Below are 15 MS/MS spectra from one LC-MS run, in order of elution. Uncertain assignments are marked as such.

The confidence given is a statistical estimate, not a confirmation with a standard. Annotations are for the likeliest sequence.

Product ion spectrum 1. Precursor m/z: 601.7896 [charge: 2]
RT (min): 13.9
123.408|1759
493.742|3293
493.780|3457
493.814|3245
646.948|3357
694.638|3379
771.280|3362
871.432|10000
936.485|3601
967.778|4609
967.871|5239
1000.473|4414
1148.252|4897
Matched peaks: y8 = 871.432, y9 +E = 1000.473, y9-CH4SO = 936.485
Proposed peptide: TTEFM(ox)TGKGSK
Conf.: 0.60
Alternative assignments: none of these - 0.40

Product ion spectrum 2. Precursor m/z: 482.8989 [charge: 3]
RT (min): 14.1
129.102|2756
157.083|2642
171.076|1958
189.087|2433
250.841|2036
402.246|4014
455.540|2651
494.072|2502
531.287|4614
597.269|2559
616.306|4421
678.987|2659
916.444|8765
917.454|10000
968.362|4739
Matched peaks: y3 +VQR = 402.246, y4 +E = 531.287, y8 = 916.444, a2 = 189.087, y8 13C = 917.454
Proposed peptide: TDDAKGAEQEVQR
Conf.: 0.90
Bond coverage: 3 of 12; Protein match: 26S protease regulatory subunit 8 (SS50377_15189, V6LK21)

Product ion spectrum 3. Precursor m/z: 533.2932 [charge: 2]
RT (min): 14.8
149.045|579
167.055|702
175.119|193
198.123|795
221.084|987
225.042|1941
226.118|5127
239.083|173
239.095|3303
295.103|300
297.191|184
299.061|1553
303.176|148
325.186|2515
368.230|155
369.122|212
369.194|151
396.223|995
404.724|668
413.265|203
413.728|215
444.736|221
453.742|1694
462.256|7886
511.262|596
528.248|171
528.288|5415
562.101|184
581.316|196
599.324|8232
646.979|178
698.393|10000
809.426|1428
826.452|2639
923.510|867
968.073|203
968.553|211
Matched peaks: y1 +R = 175.119, y2 +Q = 303.176, y4 +PQ = 528.288, y5 +A = 599.324, y6 +V = 698.393, y7 +Q = 826.452, y7 2+ = 413.728, y8 +P = 923.510, y8 2+ = 462.256, y4-NH3 = 511.262, y7-NH3 = 809.426, y8-NH3 2+ = 453.742, internal-PQ-CO = 198.123, internal-PQ = 226.118, internal-PQV = 325.186, internal-APQV = 396.223
Proposed peptide: AAPQVAPQQR
Conf.: 0.99
Bond coverage: 7 of 9; Protein match: Uncharacterized protein (SS50377_14331, V6LMA0)

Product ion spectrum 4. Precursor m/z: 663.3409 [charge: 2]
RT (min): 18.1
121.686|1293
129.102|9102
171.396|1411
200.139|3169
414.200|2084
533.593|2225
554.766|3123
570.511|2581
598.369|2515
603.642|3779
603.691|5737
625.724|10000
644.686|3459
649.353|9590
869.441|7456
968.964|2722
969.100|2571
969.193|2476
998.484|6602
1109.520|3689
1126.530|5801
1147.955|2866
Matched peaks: y5 = 649.353, y7 +GY = 869.441, y8 +E = 998.484, y9 +Q = 1126.530, b2 +AK = 200.139, y1-H2O = 129.102, y9-NH3 = 1109.520, y9-H2O 2+ = 554.766
Proposed peptide: AKQEGYPYIEK
Conf.: 0.90
Bond coverage: 4 of 10; Protein match: Rubrerythrin 2 (SS50377_11802, K7RUL0)

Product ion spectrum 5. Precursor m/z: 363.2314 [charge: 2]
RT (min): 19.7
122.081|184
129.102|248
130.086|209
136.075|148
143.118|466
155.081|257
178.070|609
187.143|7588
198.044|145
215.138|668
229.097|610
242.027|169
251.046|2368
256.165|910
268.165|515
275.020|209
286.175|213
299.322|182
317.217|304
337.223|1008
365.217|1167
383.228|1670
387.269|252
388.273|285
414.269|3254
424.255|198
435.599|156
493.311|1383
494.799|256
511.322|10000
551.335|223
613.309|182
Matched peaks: y3 +GIK = 317.217, y4 +P = 414.269, y5 +P = 511.322, y5 2+ = 256.165, b2 +TL = 215.138, y1-H2O = 129.102, y1-NH3 = 130.086, a2 = 187.143, internal-PG = 155.081, internal-PGI = 268.165, internal-LPPG = 365.217
Proposed peptide: TLPPGIK
Conf.: 0.90
Bond coverage: 3 of 6; Protein match: Serine-threonine kinase receptor-associated protein (SS50377_12896, V6M1I2)

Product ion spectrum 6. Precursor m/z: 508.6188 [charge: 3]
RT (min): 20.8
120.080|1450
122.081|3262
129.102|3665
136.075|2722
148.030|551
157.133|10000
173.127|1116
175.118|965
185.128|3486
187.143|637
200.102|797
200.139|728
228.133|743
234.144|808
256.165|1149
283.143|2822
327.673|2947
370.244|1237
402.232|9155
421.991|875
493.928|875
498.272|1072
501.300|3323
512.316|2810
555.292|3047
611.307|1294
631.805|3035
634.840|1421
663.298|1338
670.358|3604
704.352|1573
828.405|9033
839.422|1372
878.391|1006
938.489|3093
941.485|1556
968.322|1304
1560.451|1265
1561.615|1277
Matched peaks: y2 +SK = 234.144, y4 +PA = 402.232, y5 +V = 501.300, y8 +PDD = 828.405, y9 +L = 941.485, y13 2+ = 634.840, y14 2+ +A = 670.358, b2 +AI = 185.128, b3 +A = 256.165, y1-H2O = 129.102, a2 = 157.133, internal-AAG = 200.102, internal-AK = 200.139, internal-GAKL = 370.244
Proposed peptide: AIAAGAKLPDDVPASK
Conf.: 0.90
Bond coverage: 7 of 15; Protein match: Alcohol dehydrogenase (SS50377_11392, V6LUY4)

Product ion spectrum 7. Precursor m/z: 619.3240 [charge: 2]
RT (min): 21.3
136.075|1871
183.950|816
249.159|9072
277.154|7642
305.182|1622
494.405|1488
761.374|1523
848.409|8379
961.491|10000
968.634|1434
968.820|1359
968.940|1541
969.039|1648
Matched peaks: y3 +SAK = 305.182, y7 = 761.374, y8 +S = 848.409, y9 +L = 961.491, b2 +YL = 277.154, a2 = 249.159, Y immonium = 136.075
Proposed peptide: YLLSQNDVSAK
Conf.: 0.90
Bond coverage: 4 of 10; Protein match: Uncharacterized protein (SS50377_11402, V6LW27)

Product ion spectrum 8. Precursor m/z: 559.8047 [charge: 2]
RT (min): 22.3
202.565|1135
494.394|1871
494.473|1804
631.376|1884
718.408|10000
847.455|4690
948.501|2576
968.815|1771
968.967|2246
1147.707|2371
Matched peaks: y6 = 631.376, y7 +S = 718.408, y8 +E = 847.455, y9 +T = 948.501
Proposed peptide: GLTESSINLGK
Conf.: 0.90
Bond coverage: 4 of 10; Protein match: Aminoacyl-histidine dipeptidase (SS50377_15464, V6LIP5)

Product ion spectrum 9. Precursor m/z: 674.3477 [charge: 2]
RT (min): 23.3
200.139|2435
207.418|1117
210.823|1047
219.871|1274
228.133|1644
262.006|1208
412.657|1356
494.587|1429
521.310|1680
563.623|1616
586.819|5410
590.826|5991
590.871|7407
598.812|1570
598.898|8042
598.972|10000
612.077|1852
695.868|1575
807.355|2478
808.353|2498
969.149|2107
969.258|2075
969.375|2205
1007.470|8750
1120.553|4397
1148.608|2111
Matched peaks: y7 = 807.355, y9 +SI = 1007.470, y10 +I = 1120.553, b2 +NL = 228.133, a2 = 200.139, y7 13C = 808.353
Proposed peptide: NLISISTDSNQR
Conf.: 0.90
Bond coverage: 3 of 11; Protein match: Cilia- and flagella-associated protein 52 (SS50377_19120, V6LAZ7)

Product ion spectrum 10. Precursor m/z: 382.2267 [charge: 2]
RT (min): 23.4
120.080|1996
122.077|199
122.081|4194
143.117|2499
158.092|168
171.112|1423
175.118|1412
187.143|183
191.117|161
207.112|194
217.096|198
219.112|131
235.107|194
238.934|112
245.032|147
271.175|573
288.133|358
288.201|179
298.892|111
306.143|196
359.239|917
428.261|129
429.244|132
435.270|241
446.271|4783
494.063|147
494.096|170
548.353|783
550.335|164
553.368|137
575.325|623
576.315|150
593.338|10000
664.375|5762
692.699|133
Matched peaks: y1 +R = 175.118, y2 +L = 288.201, y3 +A = 359.239, y4 +S = 446.271, b2 +FA = 219.112, y1-NH3 = 158.092, y2-NH3 = 271.175, y4-H2O = 428.261, y4-NH3 = 429.244, a2 = 191.117, F immonium = 120.080
Proposed peptide: FAVSALR
Conf.: 0.99
Bond coverage: 5 of 6; Protein match: DNA helicase (SS50377_16544, V6LRV1)

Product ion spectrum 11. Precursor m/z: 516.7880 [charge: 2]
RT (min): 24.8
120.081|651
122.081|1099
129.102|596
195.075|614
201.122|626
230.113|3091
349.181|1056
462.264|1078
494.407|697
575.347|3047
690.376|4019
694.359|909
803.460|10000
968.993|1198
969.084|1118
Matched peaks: y3 +SSR = 349.181, y4 +L = 462.264, y5 +I = 575.347, y6 +D = 690.376, y7 +L = 803.460, b2 +TQ = 230.113, internal-LS = 201.122
Proposed peptide: TQLDILSSR
Conf.: 0.99
Bond coverage: 5 of 8

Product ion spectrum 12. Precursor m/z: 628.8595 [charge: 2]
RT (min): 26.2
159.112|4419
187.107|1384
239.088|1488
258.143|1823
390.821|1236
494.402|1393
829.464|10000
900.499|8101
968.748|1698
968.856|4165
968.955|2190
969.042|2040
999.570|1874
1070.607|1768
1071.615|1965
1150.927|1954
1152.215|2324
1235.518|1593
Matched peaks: y7 = 829.464, y8 +A = 900.499, y9 +V = 999.570, y10 +A = 1070.607, b2 +SV = 187.107, b3 +A = 258.143, a2 = 159.112, y10 13C = 1071.615
Proposed peptide: SVAVAPTEELLK
Conf.: 0.90
Bond coverage: 4 of 11; Protein match: Uncharacterized protein (SS50377_11896, V6LTL0)

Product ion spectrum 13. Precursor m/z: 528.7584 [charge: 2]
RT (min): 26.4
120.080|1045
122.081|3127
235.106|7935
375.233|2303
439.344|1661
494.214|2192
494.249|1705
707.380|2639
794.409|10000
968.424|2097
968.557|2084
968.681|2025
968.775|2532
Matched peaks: y3 +SLR = 375.233, y6 +GFQ = 707.380, y7 +S = 794.409, a2 = 235.106, F immonium = 120.080
Proposed peptide: DFSGFQSLR
Conf.: 0.90
Bond coverage: 3 of 8; Protein match: Uncharacterized protein (SS50377_11580, V6LVH6)

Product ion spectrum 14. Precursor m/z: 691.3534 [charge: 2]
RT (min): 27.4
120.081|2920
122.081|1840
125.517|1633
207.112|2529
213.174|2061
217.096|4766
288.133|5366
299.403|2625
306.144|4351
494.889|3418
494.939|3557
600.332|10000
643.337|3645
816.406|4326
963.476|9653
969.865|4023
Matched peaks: y5 = 600.332, y7 +SE = 816.406, y8 +F = 963.476, b3 +FSA = 306.144, b2-H2O = 217.096, b3-H2O = 288.133, a2 = 207.112, F immonium = 120.081
Proposed peptide: FSALFSEPEVQK
Conf.: 0.90
Bond coverage: 4 of 11; Protein match: Annexin (SS50377_15273, V6LJW5)

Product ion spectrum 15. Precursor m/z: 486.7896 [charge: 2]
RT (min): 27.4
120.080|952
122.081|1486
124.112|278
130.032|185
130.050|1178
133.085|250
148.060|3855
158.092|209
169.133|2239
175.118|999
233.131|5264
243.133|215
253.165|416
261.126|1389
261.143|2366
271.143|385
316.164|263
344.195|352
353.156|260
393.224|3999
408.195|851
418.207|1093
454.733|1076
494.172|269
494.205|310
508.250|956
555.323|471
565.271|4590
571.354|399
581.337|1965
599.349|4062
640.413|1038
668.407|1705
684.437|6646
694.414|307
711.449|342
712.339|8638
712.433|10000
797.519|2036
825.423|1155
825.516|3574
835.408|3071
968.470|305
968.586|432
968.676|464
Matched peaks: y1 +E = 148.060, y2 +L = 261.143, b5 = 599.349, b6 +I = 712.433, b7 +L = 825.516, y1-H2O = 130.050, y2-H2O = 243.133, b2-NH3 = 253.165, b5-H2O = 581.337, a5 = 571.354, a6 = 684.437, a7 = 797.519
Proposed peptide: IRDLTILE
Conf.: 0.90
Bond coverage: 3 of 7; Protein match: Uncharacterized protein (SS50377_11402, V6LW27)
Probable second peptide in the scan: M(ox)LFGDAFR, charge 2, m/z 486.73; its peaks: y1 = 175.118, b2 = 261.126, y3 = 393.224, b3 = 408.195, y4 = 508.250, y5 = 565.271, y6 = 712.339, y7 = 825.423

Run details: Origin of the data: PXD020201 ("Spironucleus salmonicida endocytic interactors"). organism=Spironucleus salmonicida. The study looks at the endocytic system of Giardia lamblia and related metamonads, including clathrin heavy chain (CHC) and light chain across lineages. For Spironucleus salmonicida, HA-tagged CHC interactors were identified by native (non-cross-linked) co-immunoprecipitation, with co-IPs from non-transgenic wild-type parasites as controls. Sample details: extract: native anti-HA co-immunoprecipitation eluate. The digest was prepared with trypsin. For these measurements the instrument was Orbitrap Fusion Lumos.